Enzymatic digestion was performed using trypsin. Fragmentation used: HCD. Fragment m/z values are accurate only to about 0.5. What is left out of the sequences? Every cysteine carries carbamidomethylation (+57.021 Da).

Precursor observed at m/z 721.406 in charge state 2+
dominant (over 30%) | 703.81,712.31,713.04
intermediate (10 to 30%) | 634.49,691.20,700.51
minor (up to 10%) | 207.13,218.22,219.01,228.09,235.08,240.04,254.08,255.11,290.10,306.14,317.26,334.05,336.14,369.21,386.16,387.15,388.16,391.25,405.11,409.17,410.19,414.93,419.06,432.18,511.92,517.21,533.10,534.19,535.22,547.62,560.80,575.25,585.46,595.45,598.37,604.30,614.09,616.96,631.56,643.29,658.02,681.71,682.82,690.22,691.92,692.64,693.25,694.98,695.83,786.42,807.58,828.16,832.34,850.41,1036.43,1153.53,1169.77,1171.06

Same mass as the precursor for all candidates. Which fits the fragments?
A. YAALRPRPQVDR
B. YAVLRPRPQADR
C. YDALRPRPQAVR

YAALRPRPQVDR, option A. b and y ion matches: 13 for A, 6 for B and 1 for C.

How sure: firm, 99%
Fragment ions: 290.10 is y2+, 386.16 is y6++, 235.08 is b2+, 306.14 is b3+, 575.25 is b5+, 634.49 is b11++, 850.41 is y7-NH3+, 207.13 is a2+, 712.31 is prec-H2O++